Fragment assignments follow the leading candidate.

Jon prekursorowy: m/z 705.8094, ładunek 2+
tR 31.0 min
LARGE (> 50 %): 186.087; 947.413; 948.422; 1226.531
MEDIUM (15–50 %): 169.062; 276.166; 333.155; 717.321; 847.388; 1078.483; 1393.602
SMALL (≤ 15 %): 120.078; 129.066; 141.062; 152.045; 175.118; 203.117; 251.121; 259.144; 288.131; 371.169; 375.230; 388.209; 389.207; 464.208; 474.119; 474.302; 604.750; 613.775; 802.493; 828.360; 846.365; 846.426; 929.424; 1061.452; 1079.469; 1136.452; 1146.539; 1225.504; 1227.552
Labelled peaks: 120.078 immonium F, 169.062 b2-17, 175.118 y1, 186.087 b2, 259.144 y2-17, 276.166 y2, 333.155 b3, 375.230 y3, 474.302 y4, 604.750 y9-17(2+), 717.321 y5, 828.360 y6-18, 846.365 y6, 929.424 y7-18, 947.413 y7, 1061.452 y8-17, 1078.483 y8
Ranking:
1) GQFMTEY(ph)VVTR | confident, 99%
Modifications: phosphorylation on Y7
Mass error: -0.6 ppm
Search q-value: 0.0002
Precursor neutral mass: 1409.604 Da
Order taken from the database: G1-Q2

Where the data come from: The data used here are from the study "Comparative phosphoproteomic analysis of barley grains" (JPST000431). Sample details: organism: Hordeum vulgare; material: seed embryo; extract: phosphopeptide enrichment (HAMMOC). Protease: trypsin. Instrument for these spectra: TripleTOF 5600.